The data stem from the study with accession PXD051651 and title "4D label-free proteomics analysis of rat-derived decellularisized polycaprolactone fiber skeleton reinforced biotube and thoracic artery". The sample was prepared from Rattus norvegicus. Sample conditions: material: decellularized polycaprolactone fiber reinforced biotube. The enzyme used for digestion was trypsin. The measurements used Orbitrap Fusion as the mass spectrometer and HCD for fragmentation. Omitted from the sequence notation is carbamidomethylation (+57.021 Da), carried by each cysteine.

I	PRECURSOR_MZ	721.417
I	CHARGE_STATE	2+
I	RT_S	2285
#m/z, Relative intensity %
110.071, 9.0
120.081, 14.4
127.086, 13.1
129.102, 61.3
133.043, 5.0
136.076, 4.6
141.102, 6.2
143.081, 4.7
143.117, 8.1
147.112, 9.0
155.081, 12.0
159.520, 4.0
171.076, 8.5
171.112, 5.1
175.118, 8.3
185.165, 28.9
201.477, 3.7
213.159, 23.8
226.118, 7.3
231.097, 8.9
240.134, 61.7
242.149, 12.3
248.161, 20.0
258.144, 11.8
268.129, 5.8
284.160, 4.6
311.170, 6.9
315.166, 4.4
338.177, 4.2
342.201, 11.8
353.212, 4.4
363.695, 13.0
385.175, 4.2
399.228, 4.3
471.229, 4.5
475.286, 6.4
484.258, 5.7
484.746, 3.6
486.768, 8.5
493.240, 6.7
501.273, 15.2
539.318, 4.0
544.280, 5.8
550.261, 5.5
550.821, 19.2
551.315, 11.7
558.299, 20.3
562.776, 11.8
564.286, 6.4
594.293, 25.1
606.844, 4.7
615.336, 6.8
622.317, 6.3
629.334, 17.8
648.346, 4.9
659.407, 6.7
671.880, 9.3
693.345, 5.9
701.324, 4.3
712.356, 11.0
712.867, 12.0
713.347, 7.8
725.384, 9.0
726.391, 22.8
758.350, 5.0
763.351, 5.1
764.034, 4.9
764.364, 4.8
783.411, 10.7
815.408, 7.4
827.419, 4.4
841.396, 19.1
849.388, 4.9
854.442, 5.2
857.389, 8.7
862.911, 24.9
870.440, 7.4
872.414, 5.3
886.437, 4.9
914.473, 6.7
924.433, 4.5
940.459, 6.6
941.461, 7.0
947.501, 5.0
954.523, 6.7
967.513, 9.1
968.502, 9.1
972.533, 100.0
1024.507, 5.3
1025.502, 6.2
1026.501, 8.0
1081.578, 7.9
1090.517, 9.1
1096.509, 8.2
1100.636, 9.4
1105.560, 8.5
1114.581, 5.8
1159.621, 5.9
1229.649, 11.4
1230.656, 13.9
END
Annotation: [(147.11, "y1 +K"), (248.16, "y2 +T"), (475.29, "y4 +NI"), (659.41, "y6 +AL"), (972.53, "y9 +PTD"), (486.77, "y9++"), (1100.64, "y10 +K"), (550.82, "y10++"), (1229.65, "y11 +E"), (615.34, "y11++"), (671.88, "y12++ +I"), (213.16, "b2 +VI"), (342.20, "b3 +E"), (783.41, "b7"), (1081.58, "b10 +ALN"), (129.10, "y1-H2O"), (954.52, "y9-H2O"), (185.17, "a2"), (1230.66, "y11 M+1")]
Proposed sequence: VIEKPTDALNITK
Certainty: near certain, 99%
Molecular formula: C64H112N16O21; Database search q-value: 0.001; Precursor neutral mass: 1440.819 Da